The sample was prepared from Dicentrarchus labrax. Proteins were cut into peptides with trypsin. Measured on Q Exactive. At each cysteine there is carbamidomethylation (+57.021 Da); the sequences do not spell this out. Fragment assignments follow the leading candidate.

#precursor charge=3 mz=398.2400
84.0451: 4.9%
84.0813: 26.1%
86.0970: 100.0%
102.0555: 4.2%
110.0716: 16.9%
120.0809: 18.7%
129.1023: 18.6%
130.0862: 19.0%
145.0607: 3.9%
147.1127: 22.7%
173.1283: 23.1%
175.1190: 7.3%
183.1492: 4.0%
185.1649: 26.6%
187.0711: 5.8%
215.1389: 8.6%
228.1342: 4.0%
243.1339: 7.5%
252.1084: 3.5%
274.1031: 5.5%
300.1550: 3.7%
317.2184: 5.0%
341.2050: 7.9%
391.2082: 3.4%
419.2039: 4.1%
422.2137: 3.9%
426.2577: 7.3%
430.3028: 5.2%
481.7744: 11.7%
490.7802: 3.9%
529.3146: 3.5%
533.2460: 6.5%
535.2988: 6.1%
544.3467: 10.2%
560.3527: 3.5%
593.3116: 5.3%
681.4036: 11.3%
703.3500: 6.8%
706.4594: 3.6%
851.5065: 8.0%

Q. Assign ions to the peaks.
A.
ion	m/z
y1	147.1127
y3	317.2184
y4	430.3028
y5	544.3467
y6	681.4036
y6++	341.2050
y8	851.5065
y8++	426.2577
y9++	490.7802
y1-H2O	129.1023
y1-NH3	130.0862
y9-H2O++	481.7744
a2	185.1649
int. EG	187.0711
int. LE-CO	215.1389
int. NL	228.1342
int. LE	243.1339
int. HN	252.1084
int. LEG	300.1550
int. GLHN	422.2137
immonium E-H2O	84.0451
immonium K-NH3	84.0813
immonium L/I	86.0970
immonium E	102.0555
immonium H	110.0716

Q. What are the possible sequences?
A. VLEGLHNLGIK
Estimated probability: 0.99
Lower-ranked matches: -

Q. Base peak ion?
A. m/z 86.0970 corresponds to immonium L/I, i.e. the immonium ion of leucine or isoleucine.

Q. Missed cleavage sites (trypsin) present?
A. Count: 0.

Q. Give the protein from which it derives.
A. UDP-glucose ceramide glucosyltransferase-like 1 (uggt2, A0A8C4IHV4), residues 396 to 406.

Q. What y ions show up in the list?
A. y1, y3, y4, y5, y6, y8 and y9.